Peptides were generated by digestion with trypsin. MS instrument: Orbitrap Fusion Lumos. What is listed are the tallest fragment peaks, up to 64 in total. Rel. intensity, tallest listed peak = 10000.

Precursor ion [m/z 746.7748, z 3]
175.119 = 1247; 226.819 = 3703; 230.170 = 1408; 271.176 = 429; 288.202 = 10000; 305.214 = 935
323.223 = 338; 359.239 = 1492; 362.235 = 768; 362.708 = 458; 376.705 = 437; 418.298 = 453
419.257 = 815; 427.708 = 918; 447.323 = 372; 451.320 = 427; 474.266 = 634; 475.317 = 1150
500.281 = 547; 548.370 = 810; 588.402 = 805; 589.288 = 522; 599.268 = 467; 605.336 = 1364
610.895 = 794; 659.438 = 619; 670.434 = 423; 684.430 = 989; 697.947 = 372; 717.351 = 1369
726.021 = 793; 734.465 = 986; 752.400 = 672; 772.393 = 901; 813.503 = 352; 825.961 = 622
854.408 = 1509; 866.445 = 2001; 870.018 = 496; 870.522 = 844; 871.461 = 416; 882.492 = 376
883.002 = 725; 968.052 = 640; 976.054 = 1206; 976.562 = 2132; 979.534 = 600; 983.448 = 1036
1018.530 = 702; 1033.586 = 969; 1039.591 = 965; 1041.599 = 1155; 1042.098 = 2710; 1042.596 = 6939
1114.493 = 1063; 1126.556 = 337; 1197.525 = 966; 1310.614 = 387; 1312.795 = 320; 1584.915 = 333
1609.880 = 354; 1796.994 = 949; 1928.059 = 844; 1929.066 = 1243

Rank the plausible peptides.
- [+304.2071]-GIIAEK[+304.2071]FVASNPDIR	99%

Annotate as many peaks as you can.
- 175.119: y1
- 271.176: y2-NH3
- 288.202: y2
- 305.214: tag ion
- 362.235: b1
- 447.323: a2
- 475.317: b2
- 500.281: y4
- 588.402: b3
- 610.895: b6++
- 659.438: b4
- 684.430: b7++
- 772.393: y7
- 825.961: y12++
- 870.018: b11++
- 870.522: b11++ 13C
- 871.461: y8
- 882.492: y13++
- 883.002: y13++ 13C
- 976.054: b13++
- 976.562: b13++ 13C
- 1018.530: y9
Probable second peptide in the scan: [+304.2071]-NWFNLM[+15.9949]MEHQDDLAR, 3+, precursor 747.36. Ions: y3 359.239, y4 474.266, y5 589.288, b2 605.336, y6 717.351, b3 752.400, y7 854.408, b4 866.445, b5 979.534, y8 983.448, y9 1114.493